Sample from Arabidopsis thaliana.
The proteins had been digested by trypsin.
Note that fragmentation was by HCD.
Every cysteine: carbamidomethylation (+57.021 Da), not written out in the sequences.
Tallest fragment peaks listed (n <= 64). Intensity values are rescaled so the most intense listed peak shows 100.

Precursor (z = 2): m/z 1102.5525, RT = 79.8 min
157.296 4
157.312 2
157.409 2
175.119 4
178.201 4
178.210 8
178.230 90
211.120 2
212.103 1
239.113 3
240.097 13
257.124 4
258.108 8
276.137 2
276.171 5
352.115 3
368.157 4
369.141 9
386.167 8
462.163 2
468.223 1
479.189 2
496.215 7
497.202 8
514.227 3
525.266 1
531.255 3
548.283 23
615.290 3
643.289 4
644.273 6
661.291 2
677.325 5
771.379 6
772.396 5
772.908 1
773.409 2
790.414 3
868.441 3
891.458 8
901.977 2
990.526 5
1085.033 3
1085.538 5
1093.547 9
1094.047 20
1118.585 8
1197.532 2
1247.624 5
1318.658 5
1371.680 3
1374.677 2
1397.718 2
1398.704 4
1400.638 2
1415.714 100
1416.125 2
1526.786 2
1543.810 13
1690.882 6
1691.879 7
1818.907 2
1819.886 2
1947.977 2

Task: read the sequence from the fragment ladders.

Neutral precursor mass: 2203.090 Da, from m/z 1102.5525 at charge 2+.

Reading from the C-terminal end, the y series starts at water plus a proton (19.018):
y1 175.119: +156.101 = R
y? 548.283: +373.164 = an unread stretch
y? 677.325: +129.042 = E
y? 790.414: +113.089 = L/I
y? 891.458: +101.044 = T
y? 990.526: +99.068 = V
y? 1118.585: +128.059 = Q
y? 1247.624: +129.039 = E
y? 1318.658: +71.034 = A
y? 1415.714: +97.056 = P
y? 1543.810: +128.096 = K
y? 1690.882: +147.072 = F
y? 1947.977: +257.095 = a mass that would fit C(+57.02) + P, or E + Q
Difference between MH+ and the last y ion: 256.12 = perhaps Q + Q

b series from the N-terminal end, starting value H+ (1.007):
b2 257.124: +256.117 = perhaps Q + Q
b3 386.167: +129.043 = E
b4 514.227: +128.060 = Q
b5 661.291: +147.064 = F

Combined: {256.117}EQFKPAEQVTLE{373.164}R. These steps give only the mass of each gap. Any L could be I.

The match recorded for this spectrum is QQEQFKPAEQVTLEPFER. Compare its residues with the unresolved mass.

QQ weighs 256.117, for the gap of 256.117.
PFE weighs 373.164, for the gap of 373.164.
Total: 2203.091 Da calculated, 2203.090 Da from the precursor.

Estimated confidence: 0.99
Peak identities:
y1 175.12
b2-H2O 239.11
b2-NH3 240.10
b2 257.12
int QE 258.11
int FK 276.17
b3-H2O 368.16
b3-NH3 369.14
b3 386.17
b4-H2O 496.22
b4-NH3 497.20
b4 514.23
int PAEQV 525.27
y4-NH3 531.26
y4 548.28
b5-H2O 643.29
b5-NH3 644.27
b5 661.29
y5 677.33
b6-H2O 771.38
y6 790.41
y7 891.46
y8 990.53
precursor-H2O(2+) 1093.55
precursor-NH3(2+) 1094.05
y9 1118.59
y10 1247.62
y11 1318.66
y12-H2O 1397.72
y12 1415.71
y13-NH3 1526.79
y13 1543.81
y14 1690.88
y14+i 1691.88
y16 1947.98